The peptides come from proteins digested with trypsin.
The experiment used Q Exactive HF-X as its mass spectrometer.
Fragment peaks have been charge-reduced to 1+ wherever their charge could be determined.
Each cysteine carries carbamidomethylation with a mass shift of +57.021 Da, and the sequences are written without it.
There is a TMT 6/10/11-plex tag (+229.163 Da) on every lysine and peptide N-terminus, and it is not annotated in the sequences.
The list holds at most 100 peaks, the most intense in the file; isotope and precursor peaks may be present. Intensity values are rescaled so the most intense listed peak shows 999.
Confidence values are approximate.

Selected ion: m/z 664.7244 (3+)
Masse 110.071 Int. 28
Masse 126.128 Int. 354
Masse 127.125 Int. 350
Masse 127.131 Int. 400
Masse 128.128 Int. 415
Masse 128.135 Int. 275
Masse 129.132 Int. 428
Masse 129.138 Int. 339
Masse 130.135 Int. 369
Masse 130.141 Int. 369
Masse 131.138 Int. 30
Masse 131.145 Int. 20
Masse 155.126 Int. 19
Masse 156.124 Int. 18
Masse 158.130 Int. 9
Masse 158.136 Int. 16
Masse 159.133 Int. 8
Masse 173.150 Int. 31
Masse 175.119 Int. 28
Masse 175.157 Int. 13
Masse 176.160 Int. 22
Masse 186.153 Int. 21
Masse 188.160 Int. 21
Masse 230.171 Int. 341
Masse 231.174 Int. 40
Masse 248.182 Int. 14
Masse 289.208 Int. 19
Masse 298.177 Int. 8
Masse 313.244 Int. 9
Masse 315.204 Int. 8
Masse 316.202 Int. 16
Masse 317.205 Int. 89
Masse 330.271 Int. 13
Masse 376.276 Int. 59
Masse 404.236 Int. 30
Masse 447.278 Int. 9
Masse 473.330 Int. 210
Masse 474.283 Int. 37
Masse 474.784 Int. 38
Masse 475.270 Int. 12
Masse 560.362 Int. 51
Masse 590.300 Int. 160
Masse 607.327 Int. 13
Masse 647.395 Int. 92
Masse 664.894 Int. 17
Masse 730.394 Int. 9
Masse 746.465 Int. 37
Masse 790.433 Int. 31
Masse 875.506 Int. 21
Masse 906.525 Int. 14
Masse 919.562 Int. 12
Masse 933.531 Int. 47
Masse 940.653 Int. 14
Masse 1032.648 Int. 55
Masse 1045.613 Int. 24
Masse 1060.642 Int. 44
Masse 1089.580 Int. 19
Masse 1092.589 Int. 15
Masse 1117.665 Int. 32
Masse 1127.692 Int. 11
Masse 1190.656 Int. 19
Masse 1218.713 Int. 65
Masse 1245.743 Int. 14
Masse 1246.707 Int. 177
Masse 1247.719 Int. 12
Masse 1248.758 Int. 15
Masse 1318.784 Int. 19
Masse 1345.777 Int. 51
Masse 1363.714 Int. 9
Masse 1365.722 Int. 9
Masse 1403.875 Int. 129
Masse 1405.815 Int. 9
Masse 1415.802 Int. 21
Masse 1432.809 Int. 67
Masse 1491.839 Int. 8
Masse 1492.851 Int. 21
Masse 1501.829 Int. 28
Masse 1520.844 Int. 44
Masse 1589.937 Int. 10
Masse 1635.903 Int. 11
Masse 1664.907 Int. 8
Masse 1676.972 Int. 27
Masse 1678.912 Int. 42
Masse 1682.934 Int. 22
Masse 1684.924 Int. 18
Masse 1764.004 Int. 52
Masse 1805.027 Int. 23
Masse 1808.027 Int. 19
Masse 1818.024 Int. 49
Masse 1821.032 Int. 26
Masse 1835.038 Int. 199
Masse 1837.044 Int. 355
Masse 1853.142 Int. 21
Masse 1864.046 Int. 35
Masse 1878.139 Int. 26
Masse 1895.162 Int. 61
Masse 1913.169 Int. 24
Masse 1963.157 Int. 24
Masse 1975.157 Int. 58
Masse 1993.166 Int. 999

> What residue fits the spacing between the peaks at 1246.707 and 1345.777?
A gap of 99.070 fits valine (V), residue mass 99.068.

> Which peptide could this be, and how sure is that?
SSADKIGEVSSPK 99%

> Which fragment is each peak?
- 376.276: y1 +K
- 473.330: y2 +P
- 560.362: y3 +S
- 647.395: y4 +S
- 746.465: y5 +V
- 875.506: y6 +E
- 1045.613: y8 +IG
- 317.205: b1 +S
- 404.236: b2 +S
- 475.270: b3 +A
- 590.300: b4 +D
- 474.283: b5++ +K
- 1060.642: b6 +I
- 1117.665: b7 +G
- 1246.707: b8 +E
- 1345.777: b9 +V
- 1432.809: b10 +S
- 1501.829: b11-H2O
- 289.208: a1
- 447.278: a3
- 1032.648: a6
- 1218.713: a8
- 230.171: whole tag
- 126.128: reporter
- 127.125: reporter
- 127.131: reporter
- 128.128: reporter
- 128.135: reporter
- 129.132: reporter
- 129.138: reporter
- 130.135: reporter
- 130.141: reporter
- 131.138: reporter
- 131.145: reporter
- 231.174: whole tag M+1
- 474.784: b5++ M+1
- 1247.719: b8 M+1

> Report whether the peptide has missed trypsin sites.
Uncut after K5; total 1.

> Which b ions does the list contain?
b1, b2, b3, b4, b5, b6, b7, b8, b9 and b10.